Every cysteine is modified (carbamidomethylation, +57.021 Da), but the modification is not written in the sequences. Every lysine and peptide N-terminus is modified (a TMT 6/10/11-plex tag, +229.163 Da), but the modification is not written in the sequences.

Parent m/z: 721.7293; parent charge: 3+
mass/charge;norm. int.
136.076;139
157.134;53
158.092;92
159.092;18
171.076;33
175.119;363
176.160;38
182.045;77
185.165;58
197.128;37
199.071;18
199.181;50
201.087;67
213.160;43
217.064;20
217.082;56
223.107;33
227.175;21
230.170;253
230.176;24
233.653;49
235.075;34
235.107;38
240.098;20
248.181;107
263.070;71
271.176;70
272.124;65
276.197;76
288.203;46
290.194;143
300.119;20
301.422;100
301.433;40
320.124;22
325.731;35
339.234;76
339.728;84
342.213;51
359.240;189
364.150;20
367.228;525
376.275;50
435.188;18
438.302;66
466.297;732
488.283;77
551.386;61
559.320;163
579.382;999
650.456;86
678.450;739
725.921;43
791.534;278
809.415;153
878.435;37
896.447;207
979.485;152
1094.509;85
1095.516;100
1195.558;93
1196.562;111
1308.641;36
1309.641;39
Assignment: HVLVILTDM[Oxidation]SSYAEALR [secure, 99%]
PTMs: oxidation on M9 | Formula: C93[13C]4H160N23[15N]O29S | Mass error: +2.4 ppm | Cleavages seen: 12 of 16 | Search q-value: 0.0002 | Order taken from the database: L6-M9, S11-Y12
Marked peaks: 175.119 is y1, 288.203 is y2, 359.240 is y3, 488.283 is y4, 559.320 is y5, 809.415 is y7, 896.447 is y8, 367.228 is b1, 466.297 is b2, 233.653 is b2++, 579.382 is b3, 290.194 is b3++, 678.450 is b4, 339.728 is b4++, 791.534 is b5, 158.092 is y1-NH3, 271.176 is y2-NH3, 342.213 is y3-NH3, 878.435 is y8-H2O, 979.485 is y9-CH4SO, 1094.509 is y10-CH4SO, 1195.558 is y11-CH4SO, 1308.641 is y12-CH4SO, 339.234 is a1, 438.302 is a2, 551.386 is a3, 650.456 is a4, 185.165 is int(VL-CO), 199.071 is int(TD-H2O), 199.181 is int(IL-CO), 201.087 is int(AE), 213.160 is int(VL), 217.064 is int(M[Oxidation]S-H2O), 217.082 is int(TD), 227.175 is int(IL), 235.075 is int(M[Oxidation]S), 235.107 is int(YA), 263.070 is int(DM[Oxidation]), 272.124 is int(AEA), 364.150 is int(YAE), 435.188 is int(YAEA), 136.076 is immonium Y, 230.170 is intact tag, 1095.516 is y10-CH4SO 13C, 1196.562 is y11-CH4SO 13C, 1309.641 is y12-CH4SO 13C

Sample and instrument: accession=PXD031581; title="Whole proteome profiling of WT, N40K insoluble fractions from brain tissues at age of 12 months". Sample origin: Mus musculus. Experimental condition: run type: fraction series; material: hippocampus; time: 12 months of age; extract: RIPA-insoluble fraction (8 M urea, 2% SDS); tmt mix: wild type and N40K transgenic; fraction: 30. The digestion used trypsin. Instrument used: Q Exactive HF. Fragmentation used: HCD.